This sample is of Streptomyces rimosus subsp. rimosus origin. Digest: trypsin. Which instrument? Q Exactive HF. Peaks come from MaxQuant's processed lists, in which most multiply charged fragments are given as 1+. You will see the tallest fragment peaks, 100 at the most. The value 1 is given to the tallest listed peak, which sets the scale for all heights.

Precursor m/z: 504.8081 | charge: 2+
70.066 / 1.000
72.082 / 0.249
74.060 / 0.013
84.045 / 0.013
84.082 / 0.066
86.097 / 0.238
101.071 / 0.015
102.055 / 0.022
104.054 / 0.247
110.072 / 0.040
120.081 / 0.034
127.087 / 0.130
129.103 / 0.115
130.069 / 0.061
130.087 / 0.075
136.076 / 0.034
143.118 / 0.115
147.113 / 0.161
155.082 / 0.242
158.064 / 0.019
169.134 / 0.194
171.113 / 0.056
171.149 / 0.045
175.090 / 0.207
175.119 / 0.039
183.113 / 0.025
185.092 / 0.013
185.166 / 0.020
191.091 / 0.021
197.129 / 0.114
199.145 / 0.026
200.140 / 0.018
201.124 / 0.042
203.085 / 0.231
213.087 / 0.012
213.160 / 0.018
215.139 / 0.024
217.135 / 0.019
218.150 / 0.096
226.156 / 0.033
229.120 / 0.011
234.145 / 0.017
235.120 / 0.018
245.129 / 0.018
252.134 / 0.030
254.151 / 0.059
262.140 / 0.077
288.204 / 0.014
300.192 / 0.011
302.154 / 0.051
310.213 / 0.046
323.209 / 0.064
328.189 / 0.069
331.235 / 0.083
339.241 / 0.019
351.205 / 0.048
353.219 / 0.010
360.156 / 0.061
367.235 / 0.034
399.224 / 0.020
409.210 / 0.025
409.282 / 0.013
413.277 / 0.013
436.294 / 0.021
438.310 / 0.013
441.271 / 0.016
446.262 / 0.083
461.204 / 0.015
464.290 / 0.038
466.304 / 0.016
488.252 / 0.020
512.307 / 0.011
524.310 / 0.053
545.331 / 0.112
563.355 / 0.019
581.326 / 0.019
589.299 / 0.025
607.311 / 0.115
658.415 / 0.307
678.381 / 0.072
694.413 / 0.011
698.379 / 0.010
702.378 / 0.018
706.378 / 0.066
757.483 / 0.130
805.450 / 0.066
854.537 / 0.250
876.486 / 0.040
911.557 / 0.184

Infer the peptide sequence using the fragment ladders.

Taking the precursor at m/z 504.8081 with its charge of 2+, we get a neutral mass of 1007.602 Da.

y ladder from the C-terminus, baseline water + proton = 19.018:
y1 147.113: +128.095 = K
y2 218.150: +71.037 = A
y3 331.235: +113.085 = L/I
y4 446.262: +115.027 = D
y5 545.331: +99.069 = V
y6 658.415: +113.084 = L/I
y7 757.483: +99.068 = V
y8 854.537: +97.054 = P
y9 911.557: +57.020 = G
How far from the last y ion to MH+? 97.05 = P

Stepping through the b ions from the N-terminus, beginning from a proton (1.007):
b2 155.082: +154.075 = a gap consistent with G + P
b3 252.134: +97.052 = P
b4 351.205: +99.071 = V
b5 464.290: +113.085 = L/I
b6 563.355: +99.065 = V
b7 678.381: +115.026 = D
Subtracting water and the last b ion from MH+: 312.22 = a mass that would fit R + R

The peptide comes out as PGPVLVDIAK, calculated mass 1007.602 Da. The ladders do not distinguish L from I.

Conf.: near certain
Assignments: imm P (70.07) | imm V (72.08) | imm K-NH3 (84.08) | imm L/I (86.10) | a2 (127.09) | y1-H2O (129.10) | y1-NH3 (130.09) | y1 (147.11) | b2 (155.08) | int PV-CO (169.13) | int VL-CO (185.17) | int PV (197.13) | y2-H2O (200.14) | y2-NH3 (201.12) | int VL (213.16) | y2 (218.15) | int DI (229.12) | b3 (252.13) | int GPV (254.15) | int PVL (310.21) | a4 (323.21) | int LVD (328.19) | y3 (331.24) | b4 (351.21) | int GPVL (367.24) | int VDIA (399.22) | int PVLV (409.28) | a5 (436.29) | int LVDI (441.27) | y4 (446.26) | b5 (464.29) | int PVLVD (524.31) | y5 (545.33) | b6 (563.36) | y6 (658.42) | b7 (678.38) | y7 (757.48) | y8 (854.54) | y9 (911.56)